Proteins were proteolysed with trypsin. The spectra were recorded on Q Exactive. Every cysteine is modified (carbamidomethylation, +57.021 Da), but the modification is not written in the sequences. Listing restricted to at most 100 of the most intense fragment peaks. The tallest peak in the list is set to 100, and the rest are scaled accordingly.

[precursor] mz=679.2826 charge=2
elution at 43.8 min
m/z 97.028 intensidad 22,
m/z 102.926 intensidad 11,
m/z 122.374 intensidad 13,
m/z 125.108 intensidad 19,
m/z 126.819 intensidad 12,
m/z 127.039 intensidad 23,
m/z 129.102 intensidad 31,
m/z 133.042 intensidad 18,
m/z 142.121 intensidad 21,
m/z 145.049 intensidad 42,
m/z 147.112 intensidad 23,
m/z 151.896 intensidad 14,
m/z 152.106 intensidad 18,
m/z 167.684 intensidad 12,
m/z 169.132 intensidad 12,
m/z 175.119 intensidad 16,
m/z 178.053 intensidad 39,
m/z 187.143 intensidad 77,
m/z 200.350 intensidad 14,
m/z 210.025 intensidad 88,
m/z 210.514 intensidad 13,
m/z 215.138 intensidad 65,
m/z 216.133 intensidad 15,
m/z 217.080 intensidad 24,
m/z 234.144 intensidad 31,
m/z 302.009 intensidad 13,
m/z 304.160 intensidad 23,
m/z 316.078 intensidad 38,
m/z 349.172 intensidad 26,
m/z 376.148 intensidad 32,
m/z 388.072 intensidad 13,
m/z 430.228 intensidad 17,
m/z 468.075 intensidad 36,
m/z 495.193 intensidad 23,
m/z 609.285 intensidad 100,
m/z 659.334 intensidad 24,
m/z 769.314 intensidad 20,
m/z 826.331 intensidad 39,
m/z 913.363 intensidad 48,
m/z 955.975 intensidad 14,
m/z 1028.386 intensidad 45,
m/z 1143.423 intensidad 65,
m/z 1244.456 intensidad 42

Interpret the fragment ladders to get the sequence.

The precursor is at m/z 679.2826, its charge is 2+, and its neutral mass is 1356.551 Da.

y ladder, read from the C-terminal end, beginning with water plus a proton (19.018):
y1 147.112: +128.094 = K
y2 234.144: +87.032 = S
y3 349.172: +115.028 = D
y5 609.285: +260.113 = possibly L/I + M(+15.99), or P + Y (order not shown)
y6 769.314: +160.029 = C(+57.02)
y7 826.331: +57.017 = G
y8 913.363: +87.032 = S
y9 1028.386: +115.023 = D
y10 1143.423: +115.037 = D
y11 1244.456: +101.033 = T
Spacing between the final y ion and MH+: 113.10 = L/I

From these steps alone: LTDDSGC[260.113]DSK. L = Leu or Ile.

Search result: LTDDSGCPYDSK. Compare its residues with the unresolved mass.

Gap 260.113 -> PY (260.116)
The whole peptide comes to 1356.550 Da, against 1356.551 measured.

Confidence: secure, 99%
Peaks accounted for: y1-H2O (129.102) | Imm-C(cam) (133.042) | y1 (147.112) | a2 (187.143) | b2 (215.138) | y2-H2O (216.133) | int TD (217.080) | y2 (234.144) | y3 (349.172) | int PYD (376.148) | y5 (609.285) | y6 (769.314) | y7 (826.331) | y8 (913.363) | y9 (1028.386) | y10 (1143.423) | y11 (1244.456)